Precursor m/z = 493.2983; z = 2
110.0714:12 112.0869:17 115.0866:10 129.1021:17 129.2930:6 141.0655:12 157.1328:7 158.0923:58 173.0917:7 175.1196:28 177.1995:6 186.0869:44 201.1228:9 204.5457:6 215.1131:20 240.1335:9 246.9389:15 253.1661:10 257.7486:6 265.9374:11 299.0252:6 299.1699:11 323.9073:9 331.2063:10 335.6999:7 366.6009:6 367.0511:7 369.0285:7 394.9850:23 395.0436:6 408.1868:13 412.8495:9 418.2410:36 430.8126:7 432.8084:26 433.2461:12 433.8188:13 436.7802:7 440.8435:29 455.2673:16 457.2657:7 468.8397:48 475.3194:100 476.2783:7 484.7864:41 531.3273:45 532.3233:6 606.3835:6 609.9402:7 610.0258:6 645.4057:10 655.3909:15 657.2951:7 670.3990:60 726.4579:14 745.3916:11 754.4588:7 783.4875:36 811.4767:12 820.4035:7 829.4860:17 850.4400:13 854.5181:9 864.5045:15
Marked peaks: y6-NH3 at 670.3990, a2 at 158.0923, y5 at 531.3273, b2 at 186.0869, prec-NH3^2+ at 484.7864, y4 at 418.2410, y7-NH3 at 783.4875, y1 at 175.1196, y2-NH3 at 215.1131, imm. R-NH3 at 112.0869, b4 at 455.2673, b6 at 655.3909, a7 at 726.4579, b8 at 811.4767, b3 at 299.1699, y3 at 331.2063, y8-NH3 at 854.5181, int. LS at 201.1228, b7 at 754.4588, y6-NH3^2+ at 335.6999
Putative peptide: NALRLSVGR, 0.99
Mods: none; Molecular formula: C41H76N16O12; Calculated mass: 984.5829 Da; Error: -0.8 ppm; Intensity explained: 46%; Bonds covered: 7 of 8; Protein's organism: Homo sapiens; Precursor neutral mass: 984.582 Da; Residues whose order the peaks leave open: N1-A2

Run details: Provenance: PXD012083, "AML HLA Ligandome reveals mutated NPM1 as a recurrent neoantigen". The analysed material came from Homo sapiens. The study profiles HLA class I and class II (HLA-DR) ligandomes of primary acute myeloid leukemia tumor samples and two AML cell lines to look for endogenous neoantigens from recurrent shared mutations such as NPM1. Thirteen patient PBMC samples were each measured three times with complementary acquisition methods on an Orbitrap Elite, and the cell lines were measured on a Fusion Lumos. Conditions of this sample: material: peripheral blood mononuclear cells; clinical group: acute myeloid leukemia; extract: HLA-bound peptides (immunoprecipitation). Which protease was used? None; the peptides were measured undigested. Note that fragmentation was by HCD.